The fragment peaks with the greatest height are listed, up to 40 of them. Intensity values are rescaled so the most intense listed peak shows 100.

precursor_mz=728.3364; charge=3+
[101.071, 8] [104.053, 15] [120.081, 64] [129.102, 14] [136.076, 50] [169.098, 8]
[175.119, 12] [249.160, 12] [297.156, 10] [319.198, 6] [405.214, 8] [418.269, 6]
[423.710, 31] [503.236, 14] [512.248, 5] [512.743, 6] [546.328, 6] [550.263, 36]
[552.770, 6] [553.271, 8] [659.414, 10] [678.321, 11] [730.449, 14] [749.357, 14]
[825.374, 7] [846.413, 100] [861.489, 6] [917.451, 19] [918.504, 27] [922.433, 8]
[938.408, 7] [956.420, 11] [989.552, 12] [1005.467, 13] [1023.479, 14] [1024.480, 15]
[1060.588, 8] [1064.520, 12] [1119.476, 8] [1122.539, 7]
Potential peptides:
#1 YIQFADSMYFAPAQPYDR - near certain
Mods: none; Molecular formula: C102H139N23O29S; Precursor error: +2.0 ppm; Bond coverage: 10 of 17; Source protein: Methyl-coenzyme M reductase subunit gamma (mcrG, Q6LWZ6); Position in protein: 87-104; Species: Methanococcus maripaludis; Observed mass: 2181.987 Da; Residues whose order the peaks leave open: Y1-Q3, F4-S7, P15-D17
Peak assignments:
175.119,y1
550.263,y4
678.321,y5
749.357,y6
846.413,y7
423.710,y7++
917.451,y8
1064.520,y9
405.214,b3
825.374,b7
956.420,b8
1119.476,b9
938.408,b8-H2O
249.160,a2
169.098,internal AP
297.156,internal PAQ
101.071,imm(Q)
104.053,imm(M)
120.081,imm(F)
136.076,imm(Y)
Another precursor seems to contribute: FAIRDMGMTVAAGMAIQVTAK, 3+, precursor 728.05. Ions: y3 319.198, y4 418.269, y5 546.328, y6 659.414, y7 730.449, y8 861.489, y9 918.504, b8 922.433, y10 989.552, b9 1023.479, y11 1060.588, b10 1122.539

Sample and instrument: Organisms in this study: Nitratidesulfovibrio vulgaris str. Hildenborough and Methanococcus maripaludis S2. Recorded for this sample: treatment: monoculture; material: whole cells; medium: CCMA medium, anaerobic, 37 °C; time: stationary phase. Protease: trypsin. The peptide ions were fragmented by HCD; the mass spectrometer was Orbitrap Exploris 480.